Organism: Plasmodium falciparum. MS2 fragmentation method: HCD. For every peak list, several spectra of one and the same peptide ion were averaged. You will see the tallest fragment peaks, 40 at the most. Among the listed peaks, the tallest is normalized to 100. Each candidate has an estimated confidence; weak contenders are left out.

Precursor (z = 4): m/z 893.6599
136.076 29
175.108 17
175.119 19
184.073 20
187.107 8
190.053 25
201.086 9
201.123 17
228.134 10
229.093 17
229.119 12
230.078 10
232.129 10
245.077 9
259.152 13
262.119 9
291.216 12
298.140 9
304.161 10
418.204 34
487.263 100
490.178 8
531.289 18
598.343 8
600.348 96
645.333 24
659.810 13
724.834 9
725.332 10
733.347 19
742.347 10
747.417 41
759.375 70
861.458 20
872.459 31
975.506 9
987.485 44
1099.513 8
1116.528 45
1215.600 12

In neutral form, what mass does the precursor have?
The m/z less the proton mass (1.00728), all multiplied by 4, is 3570.610 Da.

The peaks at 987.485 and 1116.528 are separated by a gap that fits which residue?
The two peaks differ by 129.043; this matches glutamate (E), residue mass 129.043.

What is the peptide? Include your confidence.
#1 (+144.10)-NIDIFNNDNNFSSAEDSISDVEDINNLNER, 0.99

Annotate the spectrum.
175.119 y1, 201.086 internal AE, 201.123 internal SI, 228.134 internal IN, 229.093 internal NN, 229.119 internal ID, 230.078 internal ND, 245.077 internal ED, 259.152 b1, 262.119 internal FN, 304.161 y2, 418.204 y3, 487.263 b3, 531.289 y4, 600.348 b4, 645.333 y5, 742.347 y6-NH3, 747.417 b5, 759.375 y6, 861.458 b6, 872.459 y7, 975.506 b7, 987.485 y8, 1116.528 y9, 1215.600 y10

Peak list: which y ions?
y1, y2, y3, y4, y5, y6, y7, y8, y9 and y10.

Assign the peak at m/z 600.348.
The identity of the m/z 600.348 peak is b4: the first 4 residues (NIDI), charge 1+.

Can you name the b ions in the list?
b1, b3, b4, b5, b6 and b7.